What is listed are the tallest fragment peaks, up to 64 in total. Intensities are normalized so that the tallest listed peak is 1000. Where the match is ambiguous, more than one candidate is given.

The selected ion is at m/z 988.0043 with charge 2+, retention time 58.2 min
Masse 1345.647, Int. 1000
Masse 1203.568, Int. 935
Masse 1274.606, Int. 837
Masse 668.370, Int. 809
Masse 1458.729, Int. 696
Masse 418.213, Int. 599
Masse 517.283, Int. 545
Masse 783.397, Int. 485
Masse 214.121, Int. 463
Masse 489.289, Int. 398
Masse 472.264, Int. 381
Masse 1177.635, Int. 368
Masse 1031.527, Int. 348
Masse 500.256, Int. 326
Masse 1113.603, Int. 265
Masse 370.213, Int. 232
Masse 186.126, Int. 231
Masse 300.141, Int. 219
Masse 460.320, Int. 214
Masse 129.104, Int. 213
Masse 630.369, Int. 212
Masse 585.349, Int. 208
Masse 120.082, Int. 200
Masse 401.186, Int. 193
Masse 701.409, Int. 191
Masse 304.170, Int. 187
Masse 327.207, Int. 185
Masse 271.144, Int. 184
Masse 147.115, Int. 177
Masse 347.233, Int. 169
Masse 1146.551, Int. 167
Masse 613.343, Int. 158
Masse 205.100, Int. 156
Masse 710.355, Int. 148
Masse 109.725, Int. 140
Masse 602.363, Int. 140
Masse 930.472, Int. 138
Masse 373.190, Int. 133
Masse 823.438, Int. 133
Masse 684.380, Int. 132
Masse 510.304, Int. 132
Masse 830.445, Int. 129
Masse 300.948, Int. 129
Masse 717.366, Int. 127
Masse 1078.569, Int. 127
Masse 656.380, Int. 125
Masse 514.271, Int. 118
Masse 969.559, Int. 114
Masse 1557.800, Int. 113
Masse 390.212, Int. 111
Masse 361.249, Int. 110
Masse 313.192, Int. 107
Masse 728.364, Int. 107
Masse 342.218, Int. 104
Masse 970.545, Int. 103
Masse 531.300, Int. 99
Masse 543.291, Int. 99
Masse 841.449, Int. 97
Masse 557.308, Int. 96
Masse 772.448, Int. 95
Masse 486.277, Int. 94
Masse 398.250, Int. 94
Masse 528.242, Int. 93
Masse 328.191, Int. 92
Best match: FGVNVLAAGDTFN(+0.98)GTYSLK
How sure: 99%
Elemental formula: C90H135N21O29 | Monoisotopic mass: 1973.9735 Da | Precursor mass error: +10.4 ppm | Bond coverage: 15 of 18 | Precursor neutral mass: 1973.994 Da | Order not fixed by the main ion series: F1-G2, G14-T15, S17-L18
Peak labels: 120.08: immonium F, 129.10: y1-H2O, 147.12: y1, 186.13: internal VN-CO, 205.10: b2, 214.12: internal VN, 271.14: internal GVN, 304.17: b3, 313.19: internal VNV, 327.21: internal NVL, 347.23: y3, 370.21: internal GVNV, 401.19: b4-NH3, 418.21: b4, 489.29: a5, 500.26: b5-NH3, 510.30: y4, 517.28: b5, 613.34: b6-NH3, 630.37: b6, 668.37: y6, 684.38: b7-NH3, 701.41: b7, 772.45: b8, 783.40: y7, 930.47: y8, 1031.53: y9, 1146.55: y10, 1203.57: y11, 1274.61: y12, 1345.65: y13, 1458.73: y14, 1557.80: y15

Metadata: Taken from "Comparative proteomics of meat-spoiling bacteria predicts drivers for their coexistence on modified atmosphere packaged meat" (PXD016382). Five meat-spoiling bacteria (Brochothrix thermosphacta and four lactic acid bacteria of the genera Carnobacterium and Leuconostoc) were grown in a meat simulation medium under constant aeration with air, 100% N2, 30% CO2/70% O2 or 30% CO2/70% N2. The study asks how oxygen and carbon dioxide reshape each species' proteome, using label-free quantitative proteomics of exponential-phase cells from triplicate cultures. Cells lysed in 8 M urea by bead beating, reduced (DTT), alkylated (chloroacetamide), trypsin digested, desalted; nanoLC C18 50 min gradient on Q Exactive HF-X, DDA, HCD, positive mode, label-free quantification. Sample conditions: material: bacterial cells; medium: meat simulation medium; time: exponential growth phase. The digesting enzyme was trypsin. The instrument was Q Exactive HF-X, and the fragmentation method was HCD.